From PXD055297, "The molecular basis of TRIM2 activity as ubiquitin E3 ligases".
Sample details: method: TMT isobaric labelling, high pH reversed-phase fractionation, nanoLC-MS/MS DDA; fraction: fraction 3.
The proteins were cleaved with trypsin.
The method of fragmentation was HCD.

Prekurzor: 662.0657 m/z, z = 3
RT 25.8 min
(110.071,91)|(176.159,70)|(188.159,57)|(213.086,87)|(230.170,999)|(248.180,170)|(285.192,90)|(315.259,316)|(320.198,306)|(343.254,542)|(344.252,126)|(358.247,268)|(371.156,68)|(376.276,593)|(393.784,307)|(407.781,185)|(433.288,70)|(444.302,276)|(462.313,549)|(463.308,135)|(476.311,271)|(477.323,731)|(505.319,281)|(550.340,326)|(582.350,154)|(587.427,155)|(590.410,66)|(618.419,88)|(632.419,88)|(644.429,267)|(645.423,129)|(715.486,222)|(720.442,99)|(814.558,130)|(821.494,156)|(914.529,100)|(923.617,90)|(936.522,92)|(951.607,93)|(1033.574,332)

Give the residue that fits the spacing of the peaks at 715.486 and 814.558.
The gap comes to 99.072. The residue that fits is valine (V), residue mass 99.068.

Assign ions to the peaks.
110.071 immonium H; 230.170 whole tag; 358.247 b2++; 371.156 int PDTG; 376.276 y1; 407.781 b3++; 463.308 y2; 476.311 b4++; 550.340 y3; 582.350 b6++; 587.427 b1; 715.486 b2; 720.442 y5; 814.558 b3; 821.494 y6; 923.617 a4; 936.522 y7; 951.607 b4; 1033.574 y8

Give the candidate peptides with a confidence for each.
[+229.1629]-K[+229.1629]QVHPDTGISSK[+229.1629] (99%)

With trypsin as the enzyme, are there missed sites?
Yes, 1: after K1.